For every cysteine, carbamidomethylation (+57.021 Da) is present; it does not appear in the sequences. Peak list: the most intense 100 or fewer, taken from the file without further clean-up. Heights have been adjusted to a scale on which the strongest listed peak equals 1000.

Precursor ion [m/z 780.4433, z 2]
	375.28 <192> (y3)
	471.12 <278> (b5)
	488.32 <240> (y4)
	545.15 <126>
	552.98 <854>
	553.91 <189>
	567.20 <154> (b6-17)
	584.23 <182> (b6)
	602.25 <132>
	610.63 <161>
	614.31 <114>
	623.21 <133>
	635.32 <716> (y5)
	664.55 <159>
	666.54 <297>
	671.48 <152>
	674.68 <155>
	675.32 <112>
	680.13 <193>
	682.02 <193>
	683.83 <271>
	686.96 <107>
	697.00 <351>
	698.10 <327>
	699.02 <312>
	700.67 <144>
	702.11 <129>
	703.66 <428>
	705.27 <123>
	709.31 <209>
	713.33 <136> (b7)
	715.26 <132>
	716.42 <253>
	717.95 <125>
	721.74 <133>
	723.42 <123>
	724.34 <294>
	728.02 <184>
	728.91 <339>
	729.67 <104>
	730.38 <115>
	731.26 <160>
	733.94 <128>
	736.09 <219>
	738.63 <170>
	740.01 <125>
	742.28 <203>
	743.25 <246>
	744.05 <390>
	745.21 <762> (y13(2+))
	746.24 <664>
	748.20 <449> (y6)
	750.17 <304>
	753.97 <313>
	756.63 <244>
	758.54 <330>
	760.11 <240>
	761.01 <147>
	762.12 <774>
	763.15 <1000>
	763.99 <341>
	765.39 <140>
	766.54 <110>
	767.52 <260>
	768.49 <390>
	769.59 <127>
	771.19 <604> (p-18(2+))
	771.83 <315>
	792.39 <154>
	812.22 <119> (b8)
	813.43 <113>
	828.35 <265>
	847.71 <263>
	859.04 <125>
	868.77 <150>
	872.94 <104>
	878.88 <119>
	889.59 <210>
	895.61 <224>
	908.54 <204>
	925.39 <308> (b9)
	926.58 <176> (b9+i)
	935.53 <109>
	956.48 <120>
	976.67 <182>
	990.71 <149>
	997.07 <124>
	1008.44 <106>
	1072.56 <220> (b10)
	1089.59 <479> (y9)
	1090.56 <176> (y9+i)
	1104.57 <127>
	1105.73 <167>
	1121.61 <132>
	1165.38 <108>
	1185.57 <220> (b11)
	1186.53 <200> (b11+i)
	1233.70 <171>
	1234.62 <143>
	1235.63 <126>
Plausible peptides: {"AANTLLEVLFLNNK": "very high, 99%"}
Modified residues: none; Share of listed intensity explained: 24%; Bonds covered: 8 of 13; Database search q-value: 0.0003; Stretches of unproven order: A2-L5, N12-K14

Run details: Enzyme: trypsin. Fragmentation: CID. Fragment m/z values are accurate only to about 0.5.